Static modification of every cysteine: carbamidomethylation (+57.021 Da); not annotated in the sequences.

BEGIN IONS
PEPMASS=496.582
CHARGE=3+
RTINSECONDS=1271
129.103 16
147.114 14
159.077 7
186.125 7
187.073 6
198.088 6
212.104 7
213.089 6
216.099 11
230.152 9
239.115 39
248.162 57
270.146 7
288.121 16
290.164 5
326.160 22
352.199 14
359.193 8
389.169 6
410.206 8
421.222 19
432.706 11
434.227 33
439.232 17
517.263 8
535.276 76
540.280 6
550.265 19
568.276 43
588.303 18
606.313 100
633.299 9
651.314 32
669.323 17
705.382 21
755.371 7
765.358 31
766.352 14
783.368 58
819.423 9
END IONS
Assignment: HTLSETNVATGETK (99%)
Modified residues: none
Explained intensity: 91%
Bond coverage: 11 of 13
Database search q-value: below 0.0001
Source protein: Succinate dehydrogenase [ubiquinone] flavoprotein subunit, mitochondrial (LOC113493067, A0A7E5VEH7)
Location: 617-630
Interpreted peaks:
y1-H2O 129.10
y1 147.11
TG internal 159.08
GE internal 187.07
TN-H2O internal 198.09
TN internal 216.10
y2-H2O 230.15
b2 239.12
y2 248.16
TGE internal 288.12
b6-H2O++ 326.16
b3 352.20
y3-H2O 359.19
TGET internal 389.17
b4-H2O 421.22
y4 434.23
b4 439.23
y5-H2O 517.26
y5 535.28
a5 540.28
b5-H2O 550.27
b5 568.28
y6-H2O 588.30
y6 606.31
b6-H2O 651.31
b6 669.32
y7 705.38
a7 755.37
b7-H2O 765.36
b7 783.37
y8 819.42

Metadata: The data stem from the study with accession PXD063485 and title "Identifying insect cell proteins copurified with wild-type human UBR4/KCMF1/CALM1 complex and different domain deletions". The biological source of the sample is Trichoplusia ni. Recorded for this sample: strain: High Five cells; material: purified recombinant human UBR4/KCMF1/CALM1 complex with copurified insect proteins; extract: HisTrap affinity and size-exclusion purification. Protease: trypsin. Data were collected with HCD fragmentation on Orbitrap Exploris 480.